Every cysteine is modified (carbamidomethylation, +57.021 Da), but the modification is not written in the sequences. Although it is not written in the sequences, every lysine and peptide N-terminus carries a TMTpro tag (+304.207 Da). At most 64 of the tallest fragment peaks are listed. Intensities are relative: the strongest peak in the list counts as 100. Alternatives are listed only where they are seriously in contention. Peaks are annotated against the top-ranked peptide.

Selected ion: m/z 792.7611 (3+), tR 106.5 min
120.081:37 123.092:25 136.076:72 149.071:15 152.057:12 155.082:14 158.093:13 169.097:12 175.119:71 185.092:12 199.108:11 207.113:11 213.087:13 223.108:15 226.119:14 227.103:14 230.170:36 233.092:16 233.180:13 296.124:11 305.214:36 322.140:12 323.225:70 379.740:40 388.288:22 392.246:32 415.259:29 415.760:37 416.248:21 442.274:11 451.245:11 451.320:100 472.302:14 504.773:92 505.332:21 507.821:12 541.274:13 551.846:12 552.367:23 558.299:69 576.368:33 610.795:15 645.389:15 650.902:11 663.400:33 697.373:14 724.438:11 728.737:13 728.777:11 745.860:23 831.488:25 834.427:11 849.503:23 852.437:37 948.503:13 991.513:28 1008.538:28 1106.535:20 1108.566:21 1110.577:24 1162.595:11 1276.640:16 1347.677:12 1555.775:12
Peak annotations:
175.119,y1
558.299,y5
1008.538,y8
504.773,y8++
392.246,b1
505.332,b2
576.368,b3
663.400,b4
849.503,b6
158.093,y1-NH3
541.274,y5-NH3
697.373,y6-NH3
991.513,y8-NH3
1106.535,y9-NH3
1276.640,y11-NH3
1347.677,y12-NH3
645.389,b4-H2O
831.488,b6-H2O
185.092,internal PS
322.140,internal SYA
451.245,internal FFR
120.081,F immonium
136.076,Y immonium
305.214,tag ion
Candidates, best first:
  SLASVSYAAVDFFRPSAQR | 0.90
PTMs: only the fixed ones
Calculated mass: 2375.2558 Da
Error: +2.4 ppm
Matched intensity: 47%
Bonds covered: 8 of 18
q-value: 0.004
Taxon: Mus musculus
Neutral mass: 2375.261 Da
Order taken from the database: V5-S6, Y7-D11, F12-R14, P15-Q18

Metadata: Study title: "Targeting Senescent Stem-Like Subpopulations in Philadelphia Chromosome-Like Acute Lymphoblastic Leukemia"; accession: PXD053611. The sample analysed here came from Mus musculus. Conditions of this sample: run type: fraction series; material: leukemia cells from xenograft; health: CRLF2-rearranged Ph-like B-cell acute lymphoblastic leukemia; treatment: ruxolitinib in vivo; extract: TiO2 phosphopeptide enrichment; mixed channels: ruxolitinib 0, 3, 7, 28, 56 days in two xenograft models; fraction: 16. Protease: trypsin. MS2 spectra: HCD, acquired on Q Exactive HF.